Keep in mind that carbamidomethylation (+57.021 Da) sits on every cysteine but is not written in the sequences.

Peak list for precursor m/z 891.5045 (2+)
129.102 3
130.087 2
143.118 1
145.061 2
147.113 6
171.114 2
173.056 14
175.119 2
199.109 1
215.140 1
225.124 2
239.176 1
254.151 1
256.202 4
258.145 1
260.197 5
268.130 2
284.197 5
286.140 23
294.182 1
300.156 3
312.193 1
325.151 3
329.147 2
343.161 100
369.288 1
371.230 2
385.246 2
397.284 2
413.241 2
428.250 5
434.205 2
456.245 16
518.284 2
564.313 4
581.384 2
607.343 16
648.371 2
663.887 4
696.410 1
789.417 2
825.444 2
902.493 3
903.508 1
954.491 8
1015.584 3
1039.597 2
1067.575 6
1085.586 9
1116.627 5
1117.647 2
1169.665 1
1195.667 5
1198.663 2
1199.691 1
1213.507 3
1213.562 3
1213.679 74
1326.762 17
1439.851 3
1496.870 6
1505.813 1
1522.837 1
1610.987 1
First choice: (carb)-ELGIIPTIIRDEELK (prob. 0.99)
Mass error: +0.6 ppm
Share of listed intensity explained: 82%
Bond coverage: 12 of 14
From protein: Probable aminopeptidase NPEPL1 (NPEPL1, Q8NDH3)
Residues: 207-221
Residues the ladder does not order: R10-D11
Fragment ions: y1 147.113, y2 260.197, y4 518.284, y6 789.417, y7 902.493, y8 1015.584, y9 1116.627, y10 1213.679, y10++ 607.343, y11 1326.762, y11++ 663.887, y12 1439.851, y13 1496.870, b1 173.056, b2 286.140, b3 343.161, b4 456.245, y1-H2O 129.102, y1-NH3 130.087, y3-H2O 371.230, y10-H2O 1195.667, b2-H2O 268.130, b3-H2O 325.151, b6-H2O 648.371, a1 145.061, a2 258.145, a4 428.250, internal-LG-CO 143.118, internal-LG 171.114, internal-PT 199.109, internal-TI 215.140, internal-LGI 284.197, internal-IPT-H2O 294.182, internal-IPT 312.193, internal-LGII 397.284

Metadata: Source organism: Homo sapiens. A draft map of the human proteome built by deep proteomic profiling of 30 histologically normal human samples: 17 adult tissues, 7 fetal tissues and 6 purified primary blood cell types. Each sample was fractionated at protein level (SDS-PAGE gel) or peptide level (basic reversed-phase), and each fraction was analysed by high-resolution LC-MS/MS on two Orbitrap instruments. Sample details: clinical group: histologically normal; time: adult; material: monocytes; extract: basic reversed-phase peptide fractionation; method: basic reversed-phase fractionation, LTQ Orbitrap Elite; fraction: 25. The protease used was trypsin. Fragmentation technique: HCD.